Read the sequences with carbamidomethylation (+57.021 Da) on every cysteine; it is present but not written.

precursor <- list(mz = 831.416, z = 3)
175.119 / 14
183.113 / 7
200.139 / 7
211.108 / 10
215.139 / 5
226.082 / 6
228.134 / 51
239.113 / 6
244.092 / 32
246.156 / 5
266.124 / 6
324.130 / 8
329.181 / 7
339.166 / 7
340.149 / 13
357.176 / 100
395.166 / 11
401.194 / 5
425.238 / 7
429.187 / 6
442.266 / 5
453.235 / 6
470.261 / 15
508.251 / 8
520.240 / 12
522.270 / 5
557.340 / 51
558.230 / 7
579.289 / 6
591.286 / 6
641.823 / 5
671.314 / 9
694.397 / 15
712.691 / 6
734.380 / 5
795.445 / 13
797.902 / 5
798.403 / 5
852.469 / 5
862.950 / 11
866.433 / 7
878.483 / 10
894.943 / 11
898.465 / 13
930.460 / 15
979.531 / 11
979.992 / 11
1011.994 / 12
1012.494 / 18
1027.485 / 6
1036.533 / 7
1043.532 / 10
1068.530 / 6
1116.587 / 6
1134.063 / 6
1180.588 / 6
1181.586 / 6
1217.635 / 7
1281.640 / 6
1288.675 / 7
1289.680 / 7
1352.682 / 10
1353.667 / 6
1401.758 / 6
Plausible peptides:
- INELYAGHEIATHTM[+15.9949]THPTIAR	99%
Mods: oxidation on M15
Elemental formula: C108H170N32O34S
Calculated monoisotopic mass: 2491.2278 Da
Cleavages seen: 17 of 21
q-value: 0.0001
Identified fragments:
175.119 / 14 y1
183.113 / 7 ?
200.139 / 7 a2
211.108 / 10 b2-17
215.139 / 5 int(TI)
226.082 / 6 int(NE-18)
228.134 / 51 b2
239.113 / 6 int(TH)
244.092 / 32 int(NE)
246.156 / 5 y2
266.124 / 6 int(AGH)
324.130 / 8 int(GHE)
329.181 / 7 a3
339.166 / 7 b3-18
340.149 / 13 b3-17
357.176 / 100 b3
395.166 / 11 int(AGHE)
401.194 / 5 ?
425.238 / 7 ?
429.187 / 6 int(YAGH)
442.266 / 5 a4
453.235 / 6 b4-17
470.261 / 15 b4
508.251 / 8 ?
520.240 / 12 int(NELY)
522.270 / 5 y9^2+
557.340 / 51 y5
558.230 / 7 ?
579.289 / 6 ?
591.286 / 6 ?
641.823 / 5 ?
671.314 / 9 ?
694.397 / 15 y6
712.691 / 6 y19^3+
734.380 / 5 ?
795.445 / 13 y7
797.902 / 5 y14^2+
798.403 / 5 y14^2+ isotope
852.469 / 5 ?
862.950 / 11 y16-64^2+
866.433 / 7 y15^2+
878.483 / 10 y8-64
894.943 / 11 y16^2+
898.465 / 13 y17-64^2+
930.460 / 15 y17^2+
979.531 / 11 y9-64
979.992 / 11 y18-64^2+
1011.994 / 12 y18^2+
1012.494 / 18 y18^2+ isotope
1027.485 / 6 b9
1036.533 / 7 y19-64^2+
1043.532 / 10 y9
1068.530 / 6 y19^2+
1116.587 / 6 y10-64
1134.063 / 6 ?
1180.588 / 6 y10
1181.586 / 6 y10 isotope
1217.635 / 7 y11-64
1281.640 / 6 y11
1288.675 / 7 y12-64
1289.680 / 7 y12-64 isotope
1352.682 / 10 y12
1353.667 / 6 ?
1401.758 / 6 y13-64

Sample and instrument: Species sampled: Roseburia intestinalis L1-82. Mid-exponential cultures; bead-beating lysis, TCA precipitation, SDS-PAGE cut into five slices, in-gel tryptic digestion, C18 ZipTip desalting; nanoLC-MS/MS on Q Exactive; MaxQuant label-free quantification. Sample details: strain: L1-82; genome: PRJNA30005; medium: YCFA with 0.5% glucose; time: mid-exponential phase. The protease used was trypsin. Fragmentation: HCD; instrument: Q Exactive.